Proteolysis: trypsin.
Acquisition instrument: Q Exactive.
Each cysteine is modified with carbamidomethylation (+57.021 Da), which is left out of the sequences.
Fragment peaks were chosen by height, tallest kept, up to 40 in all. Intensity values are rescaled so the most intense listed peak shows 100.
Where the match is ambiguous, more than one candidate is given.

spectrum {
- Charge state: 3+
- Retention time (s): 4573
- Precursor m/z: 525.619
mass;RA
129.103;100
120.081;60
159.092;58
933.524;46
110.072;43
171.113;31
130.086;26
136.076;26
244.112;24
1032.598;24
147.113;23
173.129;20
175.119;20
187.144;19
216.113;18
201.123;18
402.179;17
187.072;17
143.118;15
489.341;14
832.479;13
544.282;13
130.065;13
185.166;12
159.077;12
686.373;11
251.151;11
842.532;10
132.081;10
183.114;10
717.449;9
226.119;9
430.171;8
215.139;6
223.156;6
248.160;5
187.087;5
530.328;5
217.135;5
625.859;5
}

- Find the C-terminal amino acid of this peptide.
  K (lysine).

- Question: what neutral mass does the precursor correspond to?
  Applying (m/z − 1.00728) × 3 yields 1573.835 Da.

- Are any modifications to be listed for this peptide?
  None.

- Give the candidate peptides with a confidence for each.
  IGEGWVTDLDKLTK - high

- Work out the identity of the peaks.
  [(129.103, "y(1)-H2O"), (130.086, "y(1)-NH3"), (143.118, "a(2)"), (147.113, "y(1)"), (159.092, "imm W"), (171.113, "b(2)"), (248.160, "y(2)"), (430.171, "internal GEGW"), (489.341, "y(4)"), (717.449, "y(6)"), (832.479, "y(7)"), (933.524, "y(8)"), (1032.598, "y(9)")]

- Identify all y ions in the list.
  y1, y2, y4, y6, y7, y8 and y9.

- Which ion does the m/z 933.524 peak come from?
  m/z 933.524 represents y(8), namely the last 8 residues (TDLDKLTK), charge 1+.

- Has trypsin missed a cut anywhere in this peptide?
  Yes, 1; the enzyme did not cut after K11.